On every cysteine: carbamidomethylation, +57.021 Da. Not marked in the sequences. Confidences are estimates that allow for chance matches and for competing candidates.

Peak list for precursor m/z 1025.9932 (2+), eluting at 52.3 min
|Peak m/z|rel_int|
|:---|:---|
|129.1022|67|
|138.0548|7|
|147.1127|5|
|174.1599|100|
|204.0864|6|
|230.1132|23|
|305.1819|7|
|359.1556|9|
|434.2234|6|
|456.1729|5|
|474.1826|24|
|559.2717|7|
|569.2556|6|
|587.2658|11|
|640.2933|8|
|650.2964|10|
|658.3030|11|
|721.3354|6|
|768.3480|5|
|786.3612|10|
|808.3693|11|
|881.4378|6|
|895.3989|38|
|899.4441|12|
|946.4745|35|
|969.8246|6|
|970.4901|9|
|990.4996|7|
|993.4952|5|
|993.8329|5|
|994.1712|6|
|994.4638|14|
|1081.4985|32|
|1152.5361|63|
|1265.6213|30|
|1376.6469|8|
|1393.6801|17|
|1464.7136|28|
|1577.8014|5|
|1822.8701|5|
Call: TQEDIAQIASVSSASEETGK 99%
Mods: none
Share of listed intensity explained: 73%
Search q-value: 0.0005
Observed mass: 2049.972 Da
Residues the ladder does not order: T1-Q2, S15-E16, T18-G19
Fragment matches: 129.1022 -> y1-H2O | 147.1127 -> y1 | 230.1132 -> b2 | 305.1819 -> y3 | 359.1556 -> b3 | 434.2234 -> y4 | 456.1729 -> b4-H2O | 474.1826 -> b4 | 559.2717 -> a5 | 569.2556 -> b5-H2O | 587.2658 -> b5 | 640.2933 -> b6-H2O | 650.2964 -> y6 | 658.3030 -> b6 | 721.3354 -> y7 | 768.3480 -> b7-H2O | 786.3612 -> b7 | 808.3693 -> y8 | 881.4378 -> b8-H2O | 895.3989 -> y9 | 899.4441 -> b8 | 970.4901 -> b9 | 994.4638 -> y10 | 1081.4985 -> y11 | 1152.5361 -> y12 | 1265.6213 -> y13 | 1376.6469 -> y14-NH3 | 1393.6801 -> y14 | 1464.7136 -> y15 | 1577.8014 -> y16

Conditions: EVs from cells on MRS agar by differential centrifugation; 20 µg protein in SDS Tris buffer, sonicated, TCA precipitated, Trypsin/Lys-C digested; nanoLC (UltiMate 3000) with Q Exactive HF, data-dependent MS/MS. Sample conditions: organism: Lactiplantibacillus plantarum; strain: PCM 2675; material: extracellular vesicles; medium: MRS agar. The proteins underwent trypsin digestion. Which instrument? Q Exactive HF.